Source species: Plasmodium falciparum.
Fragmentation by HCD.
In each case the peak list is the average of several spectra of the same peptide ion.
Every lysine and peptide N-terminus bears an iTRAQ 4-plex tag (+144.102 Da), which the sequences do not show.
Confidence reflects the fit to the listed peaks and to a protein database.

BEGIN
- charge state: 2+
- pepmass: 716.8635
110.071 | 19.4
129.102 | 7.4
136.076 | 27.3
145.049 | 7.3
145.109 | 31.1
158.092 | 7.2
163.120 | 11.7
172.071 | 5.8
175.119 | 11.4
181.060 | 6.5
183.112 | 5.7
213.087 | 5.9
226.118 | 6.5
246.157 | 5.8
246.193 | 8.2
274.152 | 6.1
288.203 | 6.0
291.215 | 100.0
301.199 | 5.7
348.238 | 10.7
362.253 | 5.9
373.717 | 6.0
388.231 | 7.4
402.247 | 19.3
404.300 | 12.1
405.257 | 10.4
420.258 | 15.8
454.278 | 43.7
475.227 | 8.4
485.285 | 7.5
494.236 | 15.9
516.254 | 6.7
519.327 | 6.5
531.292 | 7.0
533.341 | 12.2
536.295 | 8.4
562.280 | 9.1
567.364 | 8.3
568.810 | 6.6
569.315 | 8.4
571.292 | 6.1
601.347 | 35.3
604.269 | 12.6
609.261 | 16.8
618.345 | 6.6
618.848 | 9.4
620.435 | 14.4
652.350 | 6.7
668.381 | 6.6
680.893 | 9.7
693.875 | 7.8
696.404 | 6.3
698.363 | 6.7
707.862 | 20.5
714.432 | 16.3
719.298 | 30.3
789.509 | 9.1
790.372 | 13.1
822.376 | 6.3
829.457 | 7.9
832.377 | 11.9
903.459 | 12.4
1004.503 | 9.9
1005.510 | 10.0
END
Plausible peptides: {"ESNEDIFYK": "99%"}
Modified residues: only the fixed ones | Theoretical neutral mass: 1431.7125 Da | Share of listed intensity explained: 45% | Bond coverage: 7 of 8
Assigned peaks:
- 291.215: y1
- 454.278: y2
- 601.347: y3
- 145.109: intact tag
- 719.298: b5
- 136.076: imm. Y
- 707.862: parent-H2O^2
- 714.432: y4
- 604.269: b4
- 832.377: b6
- 475.227: b3
- 829.457: y5
- 274.152: b1
- 571.292: y8-H2O^2
- 246.157: a1